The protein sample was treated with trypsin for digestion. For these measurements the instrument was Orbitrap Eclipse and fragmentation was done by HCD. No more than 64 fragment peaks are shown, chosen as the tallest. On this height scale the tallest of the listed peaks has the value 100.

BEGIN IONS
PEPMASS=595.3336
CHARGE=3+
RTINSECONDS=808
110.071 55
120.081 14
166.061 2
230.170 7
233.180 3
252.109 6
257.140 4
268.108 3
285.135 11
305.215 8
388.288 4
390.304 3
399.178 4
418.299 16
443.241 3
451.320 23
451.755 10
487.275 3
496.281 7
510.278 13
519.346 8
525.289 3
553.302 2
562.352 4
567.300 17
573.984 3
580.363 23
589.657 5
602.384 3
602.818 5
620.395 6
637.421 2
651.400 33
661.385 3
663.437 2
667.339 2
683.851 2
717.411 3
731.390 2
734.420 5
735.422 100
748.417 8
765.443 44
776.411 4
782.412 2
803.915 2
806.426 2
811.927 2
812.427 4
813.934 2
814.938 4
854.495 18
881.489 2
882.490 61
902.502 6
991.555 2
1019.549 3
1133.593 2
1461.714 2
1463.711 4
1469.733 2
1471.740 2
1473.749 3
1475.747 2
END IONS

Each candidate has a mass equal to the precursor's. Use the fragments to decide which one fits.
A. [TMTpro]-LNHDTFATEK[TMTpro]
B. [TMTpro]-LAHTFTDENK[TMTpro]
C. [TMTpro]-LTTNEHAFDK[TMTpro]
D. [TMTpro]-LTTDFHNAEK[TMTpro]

[TMTpro]-LTTDFHNAEK[TMTpro], choice D.

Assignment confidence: 0.99
Peak annotations: 110.071: immonium H, 120.081: immonium F, 252.109: internal HN, 257.140: internal FH-CO, 285.135: internal FH, 305.215: tag ion, 390.304: a1, 399.178: internal FHN, 418.299: b1, 443.241: y5-NH3 2+, 451.320: y1, 451.755: y5 2+, 510.278: b6 2+, 519.346: b2, 525.289: y6 2+, 562.352: y2-H2O, 567.300: b7 2+, 580.363: y2, 589.657: prec-NH3 3+, 602.384: b3-H2O, 602.818: b8 2+, 620.395: b3, 651.400: y3, 667.339: b9 2+, 683.851: y9 2+, 717.411: b4-H2O, 735.422: b4, 748.417: y4-NH3, 765.443: y4, 854.495: a5, 882.490: b5, 902.502: y5, 991.555: a6, 1019.549: b6, 1133.593: b7